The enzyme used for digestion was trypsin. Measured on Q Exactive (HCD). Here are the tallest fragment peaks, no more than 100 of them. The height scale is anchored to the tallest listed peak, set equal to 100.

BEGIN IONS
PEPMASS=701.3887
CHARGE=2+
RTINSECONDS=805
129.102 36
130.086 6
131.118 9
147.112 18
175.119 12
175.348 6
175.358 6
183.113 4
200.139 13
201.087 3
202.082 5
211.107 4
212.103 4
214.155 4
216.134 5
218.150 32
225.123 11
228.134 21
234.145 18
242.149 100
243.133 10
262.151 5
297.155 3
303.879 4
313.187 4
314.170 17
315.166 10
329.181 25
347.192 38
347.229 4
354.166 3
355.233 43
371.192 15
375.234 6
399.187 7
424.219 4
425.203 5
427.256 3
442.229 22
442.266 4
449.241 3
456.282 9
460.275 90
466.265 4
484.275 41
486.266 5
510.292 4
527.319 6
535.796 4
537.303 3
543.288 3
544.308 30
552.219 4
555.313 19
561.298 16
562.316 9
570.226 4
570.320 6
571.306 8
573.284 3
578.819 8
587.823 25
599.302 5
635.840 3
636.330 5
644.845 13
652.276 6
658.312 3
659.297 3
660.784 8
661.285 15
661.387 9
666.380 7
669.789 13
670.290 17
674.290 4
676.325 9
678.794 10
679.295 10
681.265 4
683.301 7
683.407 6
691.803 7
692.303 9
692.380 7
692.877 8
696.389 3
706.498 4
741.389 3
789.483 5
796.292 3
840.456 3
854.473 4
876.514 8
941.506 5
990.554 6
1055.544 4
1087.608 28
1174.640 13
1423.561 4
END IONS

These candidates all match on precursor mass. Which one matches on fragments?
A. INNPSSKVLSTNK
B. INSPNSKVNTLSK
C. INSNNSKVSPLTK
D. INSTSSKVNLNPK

B, that is, INSPNSKVNTLSK.

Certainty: very strong
Identified fragments:
y1-H2O: 129.102
y1-NH3: 130.086
y1: 147.112
a2: 200.139
b2-NH3: 211.107
y2-H2O: 216.134
b2: 228.134
y2: 234.145
b3-H2O: 297.155
b3: 315.166
int(NTL): 329.181
y3: 347.229
y10-NH3 2+: 535.796
y10 2+: 544.308
y5: 562.316
y11-H2O 2+: 578.819
y11 2+: 587.823
y12-H2O 2+: 635.840
y12-NH3 2+: 636.330
y12 2+: 644.845
y6: 661.387
precursor-H2O 2+: 692.380
precursor-NH3 2+: 692.877
b7: 741.389
y7: 789.483
b8: 840.456
y8: 876.514
y9: 990.554
b10: 1055.544
y10: 1087.608
y11: 1174.640